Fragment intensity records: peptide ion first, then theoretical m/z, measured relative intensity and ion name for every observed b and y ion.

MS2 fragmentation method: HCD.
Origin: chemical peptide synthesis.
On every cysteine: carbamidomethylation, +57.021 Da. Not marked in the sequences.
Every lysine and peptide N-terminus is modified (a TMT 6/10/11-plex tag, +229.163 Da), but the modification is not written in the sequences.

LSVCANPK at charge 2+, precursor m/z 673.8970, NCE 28
343.254 490 b(1)
376.276 180 y(1)
430.286 340 b(2)
473.328 999 y(2)
529.355 450 b(3)
587.371 160 y(3)
658.409 240 y(4)
689.385 240 b(4)
760.422 150 b(5)
818.439 470 y(5)
874.465 569 b(6)
917.508 120 y(6)
1004.540 350 y(7)

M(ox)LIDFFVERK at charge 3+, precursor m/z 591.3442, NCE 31
266.692 160 y(2)²⁺
376.276 80 y(1)
377.206 30 b(1)
380.748 10 y(4)²⁺
454.282 10 y(5)²⁺
490.290 20 b(2)
527.816 999 y(6)²⁺
603.374 10 b(3)
641.871 30 y(8)²⁺
698.414 70 y(9)²⁺
718.401 200 b(4)
865.469 40 b(5)
1012.538 30 b(6)

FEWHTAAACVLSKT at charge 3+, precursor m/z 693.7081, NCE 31
120.066 30 y(1)
415.213 360 b(4)²⁺
465.737 599 b(5)²⁺
477.323 260 y(2)
501.256 519 b(6)²⁺
506.281 120 b(2)
536.774 999 b(7)²⁺
564.355 759 y(3)
572.293 709 b(8)²⁺
575.329 150 y(9)²⁺
652.308 529 b(9)²⁺
677.440 969 y(4)
692.361 140 b(3)
701.842 230 b(10)²⁺
758.384 70 b(11)²⁺
776.508 320 y(5)
801.900 30 b(12)²⁺
829.419 130 b(4)
930.467 20 b(5)
936.539 330 y(6)
1001.504 40 b(6)
1007.576 230 y(7)
1072.541 50 b(7)
1078.613 190 y(8)
1143.578 40 b(8)
1149.650 100 y(9)
1250.698 20 y(10)